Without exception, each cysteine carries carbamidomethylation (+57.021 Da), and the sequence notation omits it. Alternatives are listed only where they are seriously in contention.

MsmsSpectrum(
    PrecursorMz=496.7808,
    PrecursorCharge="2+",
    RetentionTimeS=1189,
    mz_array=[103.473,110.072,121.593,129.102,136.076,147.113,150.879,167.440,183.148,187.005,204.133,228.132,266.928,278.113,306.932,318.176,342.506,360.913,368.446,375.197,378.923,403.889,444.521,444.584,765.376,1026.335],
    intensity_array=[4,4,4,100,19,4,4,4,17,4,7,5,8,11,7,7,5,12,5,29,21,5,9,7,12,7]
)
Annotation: y1 +K at 147.113 | y2 +G at 204.133 | y3 +N at 318.176 | y4 +G at 375.197 | y1-H2O at 129.102 | Imm-Y at 136.076
Rank 1: KVYNIGNGK 0.99
PTMs: none
Chemical formula: C44H73N13O13
Mass error: +2.0 ppm
Bond coverage: 4 of 8
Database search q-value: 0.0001
Measured neutral mass: 991.547 Da

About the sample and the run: The peptides come from proteins digested with trypsin. Mass spectrometer used: Q Exactive.